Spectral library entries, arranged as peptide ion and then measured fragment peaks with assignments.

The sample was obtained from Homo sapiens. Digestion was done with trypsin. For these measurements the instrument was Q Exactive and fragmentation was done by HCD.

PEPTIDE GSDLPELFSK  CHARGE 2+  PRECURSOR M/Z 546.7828
101.071 8
102.055 13 immonium E
104.053 7
110.072 22
115.087 3
116.071 3
117.066 19 a2
120.081 30 immonium F
127.050 33 b2-18
129.102 43 y1-18
130.086 20 y1-17
133.086 100
136.076 12
145.061 20 b2
147.113 30 y1
166.061 3
170.092 12
173.128 7
175.119 14
177.112 21
185.056 10 internal SD-18
187.108 4
187.144 3
199.107 13 internal PE-28
200.139 3
201.087 5
201.123 26 internal DL-28
203.066 5 internal SD
203.117 5
215.139 6 internal EL-28
216.134 5 y2-18
218.150 3
226.118 7
227.102 54 internal PE
229.118 5 internal DL
234.145 25 y2
237.134 5
242.077 94 b3-18
243.134 5 internal EL
244.165 3
251.122 4
258.144 5
260.087 61 b3
267.114 6
327.168 5
340.186 48 internal LPE
345.177 11 a4
360.699 10 y6^2
373.171 3 b4
381.213 34 y3
395.170 11
413.181 6
459.259 12
470.269 5
487.254 9 internal PELF
494.297 28 y4
574.290 5 internal PELFS
610.338 4
623.338 12 y5
702.380 3 y6-18
720.392 93 y6
815.458 6 y7-18
833.468 6 y7
948.500 5 y8
Assignment confidence: very high